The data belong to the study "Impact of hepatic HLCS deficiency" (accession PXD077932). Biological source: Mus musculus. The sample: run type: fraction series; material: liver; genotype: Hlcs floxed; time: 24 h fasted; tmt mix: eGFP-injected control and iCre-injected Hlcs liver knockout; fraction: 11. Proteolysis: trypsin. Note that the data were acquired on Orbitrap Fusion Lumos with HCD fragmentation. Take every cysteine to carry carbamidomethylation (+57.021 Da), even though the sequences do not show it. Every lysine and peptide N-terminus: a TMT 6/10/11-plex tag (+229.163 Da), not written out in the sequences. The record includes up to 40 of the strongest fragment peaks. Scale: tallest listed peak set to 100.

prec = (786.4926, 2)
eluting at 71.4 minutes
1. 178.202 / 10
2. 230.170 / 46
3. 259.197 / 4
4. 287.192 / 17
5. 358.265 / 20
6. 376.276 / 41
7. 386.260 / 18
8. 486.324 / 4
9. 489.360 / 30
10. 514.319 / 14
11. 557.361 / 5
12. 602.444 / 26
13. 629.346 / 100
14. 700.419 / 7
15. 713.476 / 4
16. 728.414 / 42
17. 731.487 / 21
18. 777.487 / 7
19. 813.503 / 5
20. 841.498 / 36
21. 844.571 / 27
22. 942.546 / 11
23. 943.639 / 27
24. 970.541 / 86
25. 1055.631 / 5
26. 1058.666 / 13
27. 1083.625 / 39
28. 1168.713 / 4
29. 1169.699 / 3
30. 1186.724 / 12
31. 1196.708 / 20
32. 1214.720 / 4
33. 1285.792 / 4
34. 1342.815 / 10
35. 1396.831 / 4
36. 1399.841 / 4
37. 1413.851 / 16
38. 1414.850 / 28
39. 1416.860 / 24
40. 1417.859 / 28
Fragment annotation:
376.276	y1
489.360	y2
602.444	y3
731.487	y4
844.571	y5
943.639	y6
1058.666	y7
1186.724	y8
1285.792	y9
287.192	b1
386.260	b2
514.319	b3
629.346	b4
728.414	b5
841.498	b6
970.541	b7
1083.625	b8
1196.708	b9
713.476	y4-H2O
1168.713	y8-H2O
1169.699	y8-NH3
259.197	a1
358.265	a2
486.324	a3
700.419	a5
813.503	a6
942.546	a7
1055.631	a8
777.487	precursor-H2O++
230.170	cleaved tag
Possible identities:
  GVQDVLEILK	99%
PTMs: only the fixed ones
Chemical formula: C66[13C]8H128N14[15N]2O20
Monoisotopic mass: 1570.9700 Da
Error: +0.4 ppm
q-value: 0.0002
Taxon: Mus musculus
Stretches of unproven order: none